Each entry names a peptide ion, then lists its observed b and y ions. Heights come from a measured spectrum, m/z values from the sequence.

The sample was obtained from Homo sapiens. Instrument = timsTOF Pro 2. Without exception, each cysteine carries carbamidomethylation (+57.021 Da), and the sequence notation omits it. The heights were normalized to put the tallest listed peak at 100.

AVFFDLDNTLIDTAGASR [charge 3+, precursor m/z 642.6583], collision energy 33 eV
390.210 12 y4
452.248 78 y9²⁺
461.247 91 y5
562.294 45 y6
677.321 100 y7
790.405 73 y8
808.388 78 b7
922.430 36 b8
1004.537 51 y10
1023.478 26 b9
1118.580 51 y11

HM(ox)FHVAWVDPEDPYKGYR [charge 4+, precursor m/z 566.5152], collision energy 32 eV
285.102 28 b2
285.118 46 b4²⁺
334.652 33 b5²⁺
338.182 39 y2
370.171 23 b6²⁺
392.211 50 y6²⁺
395.204 44 y3
432.170 31 b3
449.725 34 y7²⁺
463.211 40 b7²⁺
512.745 40 b8²⁺
523.299 52 y4
562.772 97 y9²⁺
569.229 100 b4
570.258 73 b9²⁺
620.286 28 y10²⁺
668.297 23 b5
669.820 48 y11²⁺
686.362 42 y5
739.334 25 b6
762.859 19 y12²⁺
783.415 67 y6
898.442 12 y7
925.414 14 b7
1024.482 13 b8
1124.537 20 y9
1139.509 18 b9

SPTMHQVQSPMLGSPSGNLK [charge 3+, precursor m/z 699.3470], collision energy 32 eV
286.140 32 b3
455.216 14 b8²⁺
498.732 31 b9²⁺
518.293 29 y5
547.258 100 b10²⁺
550.792 35 y11²⁺
554.239 20 b5
594.308 41 y12²⁺
612.779 38 b11²⁺
615.346 91 y6
658.337 29 y13²⁺
669.321 36 b12²⁺
682.298 38 b6
697.831 37 b13²⁺
702.378 23 y7
741.347 45 b14²⁺
759.400 65 y8
781.366 17 b7
872.484 30 y9
909.425 32 b8
956.474 28 y18²⁺
996.457 22 b9
1003.524 24 y10
1093.510 31 b10
1100.577 22 y11
1187.609 16 y12
1224.550 20 b11

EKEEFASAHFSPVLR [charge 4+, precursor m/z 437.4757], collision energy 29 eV
258.145 67 b2
288.203 73 y2
387.271 36 y3
463.764 78 y8²⁺
484.324 96 y4
507.280 78 y9²⁺
571.356 97 y5
718.425 100 y6